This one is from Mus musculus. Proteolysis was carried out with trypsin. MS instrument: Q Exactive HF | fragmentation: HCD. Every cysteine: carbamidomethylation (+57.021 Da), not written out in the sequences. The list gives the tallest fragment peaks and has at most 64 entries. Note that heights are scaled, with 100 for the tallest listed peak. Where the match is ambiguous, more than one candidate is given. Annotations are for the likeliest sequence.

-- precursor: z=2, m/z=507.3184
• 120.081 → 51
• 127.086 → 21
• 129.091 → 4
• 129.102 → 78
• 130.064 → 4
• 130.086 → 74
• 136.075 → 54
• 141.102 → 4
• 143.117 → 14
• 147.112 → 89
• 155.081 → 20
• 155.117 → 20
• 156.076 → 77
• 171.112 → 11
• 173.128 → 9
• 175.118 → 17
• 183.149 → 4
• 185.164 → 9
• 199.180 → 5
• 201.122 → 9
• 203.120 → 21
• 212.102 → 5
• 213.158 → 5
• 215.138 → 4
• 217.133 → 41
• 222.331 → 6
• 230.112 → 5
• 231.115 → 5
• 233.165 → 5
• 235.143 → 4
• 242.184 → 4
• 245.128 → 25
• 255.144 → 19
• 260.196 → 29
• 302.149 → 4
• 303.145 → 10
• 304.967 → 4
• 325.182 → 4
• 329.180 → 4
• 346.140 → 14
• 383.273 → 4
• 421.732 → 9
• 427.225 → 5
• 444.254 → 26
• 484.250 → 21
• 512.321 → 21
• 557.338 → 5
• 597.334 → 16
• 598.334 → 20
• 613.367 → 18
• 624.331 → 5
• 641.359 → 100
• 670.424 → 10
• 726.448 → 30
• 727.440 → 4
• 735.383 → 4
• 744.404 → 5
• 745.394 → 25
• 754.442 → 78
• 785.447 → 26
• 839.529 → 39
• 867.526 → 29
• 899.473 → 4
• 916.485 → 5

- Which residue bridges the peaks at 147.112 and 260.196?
  Peak-to-peak difference 113.084; matches leucine or isoleucine (L/I), residue mass 113.084.

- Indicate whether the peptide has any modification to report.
  No, none to report.

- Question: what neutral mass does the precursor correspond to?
  It is 1012.622 Da, since (m/z − 1.00728) × 2 gives that value.

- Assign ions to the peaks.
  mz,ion
147.112,y1 +K
260.196,y2 +L
383.273,b3 +RLL
512.321,b4 +E
641.359,b5 +E
754.442,b6 +L
867.526,b7 +L
129.102,y1-H2O
130.086,y1-NH3
242.184,y2-H2O
624.331,b5-NH3
613.367,a5
726.448,a6
839.529,a7

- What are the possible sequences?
  #1 RLLEELLK (confidence 95%)

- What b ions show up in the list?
  b3, b4, b5, b6 and b7.